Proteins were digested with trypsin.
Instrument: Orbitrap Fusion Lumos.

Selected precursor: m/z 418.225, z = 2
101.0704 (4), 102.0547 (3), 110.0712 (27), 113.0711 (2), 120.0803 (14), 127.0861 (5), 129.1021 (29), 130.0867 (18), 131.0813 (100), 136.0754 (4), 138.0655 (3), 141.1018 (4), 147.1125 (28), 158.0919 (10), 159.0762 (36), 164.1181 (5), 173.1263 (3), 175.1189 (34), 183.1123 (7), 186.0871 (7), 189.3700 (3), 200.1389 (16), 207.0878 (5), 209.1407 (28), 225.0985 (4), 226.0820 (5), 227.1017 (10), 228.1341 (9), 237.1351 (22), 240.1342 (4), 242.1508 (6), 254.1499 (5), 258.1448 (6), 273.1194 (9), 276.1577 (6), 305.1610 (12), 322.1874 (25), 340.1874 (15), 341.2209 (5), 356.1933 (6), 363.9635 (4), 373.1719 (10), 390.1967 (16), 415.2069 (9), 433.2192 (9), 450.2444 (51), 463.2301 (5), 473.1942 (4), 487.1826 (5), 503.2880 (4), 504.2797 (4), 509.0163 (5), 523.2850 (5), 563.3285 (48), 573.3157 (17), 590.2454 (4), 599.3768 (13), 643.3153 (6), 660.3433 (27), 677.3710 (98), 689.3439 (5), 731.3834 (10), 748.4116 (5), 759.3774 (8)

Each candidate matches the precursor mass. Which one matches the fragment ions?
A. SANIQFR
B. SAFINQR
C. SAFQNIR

Choice A (SANIQFR).

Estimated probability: 99%
What each peak is: 101.0704 = imm Q, 120.0803 = imm F, 131.0813 = a2, 158.0919 = y1-NH3, 159.0762 = b2, 175.1189 = y1, 186.0871 = internal AN, 200.1389 = internal NI-CO, 228.1341 = internal NI, 242.1508 = internal IQ, 273.1194 = b3, 305.1610 = y2-NH3, 322.1874 = y2, 356.1933 = internal NIQ, 433.2192 = y3-NH3, 450.2444 = y3, 563.3285 = y4, 643.3153 = b6-H2O, 660.3433 = y5-NH3, 677.3710 = y5, 731.3834 = y6-NH3, 748.4116 = y6